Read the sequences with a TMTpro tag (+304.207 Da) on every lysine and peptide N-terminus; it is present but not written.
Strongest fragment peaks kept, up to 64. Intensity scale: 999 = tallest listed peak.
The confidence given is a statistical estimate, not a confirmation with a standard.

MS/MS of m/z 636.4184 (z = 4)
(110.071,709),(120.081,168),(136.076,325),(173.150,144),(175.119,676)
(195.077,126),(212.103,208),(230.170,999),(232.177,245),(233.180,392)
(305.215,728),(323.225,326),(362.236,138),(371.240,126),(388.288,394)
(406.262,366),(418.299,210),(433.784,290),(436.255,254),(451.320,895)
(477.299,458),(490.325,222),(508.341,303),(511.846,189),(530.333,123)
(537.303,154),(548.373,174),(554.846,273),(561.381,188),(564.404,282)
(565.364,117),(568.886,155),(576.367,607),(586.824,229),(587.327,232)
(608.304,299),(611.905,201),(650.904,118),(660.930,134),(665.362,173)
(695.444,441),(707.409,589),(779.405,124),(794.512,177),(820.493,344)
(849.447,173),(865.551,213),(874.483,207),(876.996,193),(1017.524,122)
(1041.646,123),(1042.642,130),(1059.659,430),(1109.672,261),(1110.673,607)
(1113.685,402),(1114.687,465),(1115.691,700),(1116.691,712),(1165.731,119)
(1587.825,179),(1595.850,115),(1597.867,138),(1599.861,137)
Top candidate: LKATVTPSPVKGK (0.90)
Molecular formula: C92[13C]28H208N20[15N]8O29
Theoretical neutral mass: 2541.6364 Da
Precursor mass error: +3.2 ppm
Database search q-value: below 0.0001
Protein: Nuclear ubiquitous casein and cyclin-dependent kinase substrate 1 (NUCKS1, Q9H1E3)
Location: 174-186
Species: Homo sapiens
Residues whose order the peaks leave open: K2-A3, P7-S8, P9-K11
Peak assignments:
- 451.320: y1
- 508.341: y2
- 568.886: y5++
- 660.930: y7++
- 406.262: y10++++
- 418.299: b1
- 511.846: b4++
- 561.381: b5++
- 611.905: b6++
- 305.215: intact tag

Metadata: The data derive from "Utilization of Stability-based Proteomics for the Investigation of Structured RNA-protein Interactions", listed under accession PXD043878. The sample originates from Homo sapiens. Recorded for this sample: strain: LNCaP; material: nuclear lysate. The peptides come from proteins digested with trypsin. Precursors were fragmented using HCD; instrument: Orbitrap Exploris 480.